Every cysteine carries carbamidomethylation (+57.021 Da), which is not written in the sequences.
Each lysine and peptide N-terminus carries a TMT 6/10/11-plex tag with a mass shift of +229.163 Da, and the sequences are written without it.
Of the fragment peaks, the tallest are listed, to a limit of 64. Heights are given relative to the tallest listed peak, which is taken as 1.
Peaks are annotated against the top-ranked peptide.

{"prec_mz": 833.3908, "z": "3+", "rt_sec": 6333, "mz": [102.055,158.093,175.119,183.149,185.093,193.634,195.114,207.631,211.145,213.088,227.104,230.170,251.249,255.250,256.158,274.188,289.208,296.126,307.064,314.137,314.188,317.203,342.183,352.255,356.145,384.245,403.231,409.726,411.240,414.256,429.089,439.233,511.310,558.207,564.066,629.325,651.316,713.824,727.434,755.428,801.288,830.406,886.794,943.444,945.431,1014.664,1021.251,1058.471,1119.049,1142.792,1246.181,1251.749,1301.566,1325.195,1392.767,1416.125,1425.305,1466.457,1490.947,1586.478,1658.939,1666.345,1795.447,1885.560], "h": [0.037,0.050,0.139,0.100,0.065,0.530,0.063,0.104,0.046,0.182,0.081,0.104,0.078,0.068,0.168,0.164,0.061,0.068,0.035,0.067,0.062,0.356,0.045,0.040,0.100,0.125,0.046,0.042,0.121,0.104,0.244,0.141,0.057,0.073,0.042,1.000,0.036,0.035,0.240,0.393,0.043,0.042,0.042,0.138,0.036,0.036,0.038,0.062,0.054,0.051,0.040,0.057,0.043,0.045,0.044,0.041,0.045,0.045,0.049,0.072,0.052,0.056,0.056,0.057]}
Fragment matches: y_1 +R = 175.12; y_2 +V = 274.19; y_3 +E = 403.23; y_5 +PE = 629.33; y_8 +AQD = 943.44; y_9 +D = 1058.47; y_11 +DQ = 1301.57; b_1 +S = 317.20; b_2 +P = 414.26; b_3 +P = 511.31; b_5 +PF = 755.43; y_1-NH3 = 158.09; a_1 = 289.21; a_5 = 727.43; int. PDT-H2O = 296.13; int. PDT = 314.14; int. PPF = 342.18; int. PEE = 356.15; int. PPPF = 439.23; int. PDTED = 558.21; int. PPPFPD = 651.32; immonium E = 102.06; intact tag = 230.17
Potential peptides:
#1 SPPPFPDTEDQDAQDPEEVR, probability 99%
Formula: C104[13C]4H161N26[15N]O41
Error: +2.3 ppm
Matched intensity: 52%
Protein's organism: Cyprinodon variegatus
Measured neutral mass: 2497.151 Da
Residues whose order the peaks leave open: P4-F5, P6-E9, D10-Q11, A13-D15, P16-E17

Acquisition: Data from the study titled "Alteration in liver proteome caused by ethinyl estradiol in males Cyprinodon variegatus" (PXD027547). The specimen is from Cyprinodon variegatus. Experimental condition: run type: fraction series; material: liver; sex: male; TMT mix: 5 ethinyl estradiol 100 ng/L pools and 5 solvent control (DMSO) pools; time: 7 days exposure. The digestion used trypsin. The instrument in this experiment was LTQ Orbitrap Elite.